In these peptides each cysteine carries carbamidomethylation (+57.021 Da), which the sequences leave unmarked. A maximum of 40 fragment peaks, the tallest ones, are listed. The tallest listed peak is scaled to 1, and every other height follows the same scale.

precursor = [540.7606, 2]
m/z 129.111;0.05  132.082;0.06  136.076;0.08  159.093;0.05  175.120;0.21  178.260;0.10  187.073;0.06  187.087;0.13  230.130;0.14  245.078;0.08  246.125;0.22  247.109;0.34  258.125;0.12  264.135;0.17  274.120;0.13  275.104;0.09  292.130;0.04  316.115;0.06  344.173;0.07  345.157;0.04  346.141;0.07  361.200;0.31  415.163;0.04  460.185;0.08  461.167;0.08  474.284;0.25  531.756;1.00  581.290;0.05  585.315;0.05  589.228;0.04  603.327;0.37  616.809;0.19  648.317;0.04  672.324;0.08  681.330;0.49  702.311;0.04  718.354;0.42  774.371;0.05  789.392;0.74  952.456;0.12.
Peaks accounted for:
136.076: Y immonium
159.093: W immonium
175.120: y1+
187.073: internal AD
245.078: internal DE
264.135: a2+
274.120: b2-H2O+
275.104: b2-NH3+
292.130: b2+
316.115: internal ADE
344.173: y2-NH3+
345.157: b3-H2O+
346.141: b3-NH3+
361.200: y2+
460.185: b4-H2O+
461.167: b4-NH3+
474.284: y3+
531.756: p-H2O++
585.315: y4-H2O+
589.228: b5-H2O+
603.327: y4+
702.311: b6-H2O+
718.354: y5+
789.392: y6+
952.456: y7+
Best hit: QYADEIWR
Match probability: 0.99
Formula: C49H69N13O15 | Calculated mass: 1079.5036 Da | Precursor error: +2.8 ppm | Matched intensity: 69% | Cleavages seen: 7 of 7 | Protein match: Alpha-1,4 glucan phosphorylase (glgP, Q2K488) | Species: Rhizobium etli | Precursor neutral mass: 1079.507 Da | Stretches of unproven order: none

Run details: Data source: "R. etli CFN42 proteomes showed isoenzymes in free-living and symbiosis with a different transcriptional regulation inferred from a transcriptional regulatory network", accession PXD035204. The sample was taken from Rhizobium etli CFN 42. Sample conditions: strain: CFN42; material: bacteroids from root nodules; setting: symbiosis with Phaseolus vulgaris; time: 18 days post-inoculation. The proteins were cleaved with trypsin. Run on LTQ, fragmented with HCD.